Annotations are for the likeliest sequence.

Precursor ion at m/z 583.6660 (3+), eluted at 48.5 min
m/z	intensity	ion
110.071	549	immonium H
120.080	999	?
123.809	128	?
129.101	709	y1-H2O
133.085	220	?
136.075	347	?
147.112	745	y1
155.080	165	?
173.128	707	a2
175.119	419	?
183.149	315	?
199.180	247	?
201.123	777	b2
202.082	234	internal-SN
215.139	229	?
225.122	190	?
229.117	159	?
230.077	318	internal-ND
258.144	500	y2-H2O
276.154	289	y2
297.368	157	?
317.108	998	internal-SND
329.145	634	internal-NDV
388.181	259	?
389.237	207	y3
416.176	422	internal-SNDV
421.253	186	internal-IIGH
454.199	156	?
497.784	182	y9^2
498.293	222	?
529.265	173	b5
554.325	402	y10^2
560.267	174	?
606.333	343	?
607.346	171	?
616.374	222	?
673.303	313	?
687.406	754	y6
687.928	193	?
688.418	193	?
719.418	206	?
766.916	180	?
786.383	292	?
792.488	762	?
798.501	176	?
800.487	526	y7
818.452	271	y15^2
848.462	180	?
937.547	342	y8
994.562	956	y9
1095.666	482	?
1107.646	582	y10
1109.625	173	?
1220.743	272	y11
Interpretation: ISNDVIIGHLANILEK
Chance of being right: 99%
Calculated mass: 1747.9832 Da
Backbone bonds with an ion: 11 of 15
Measured neutral mass: 1747.976 Da
Order not fixed by the main ion series: N3-V5, A11-I13

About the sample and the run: Protein digestion was performed with trypsin. Spectra from Orbitrap Exploris 480, fragmentation method HCD.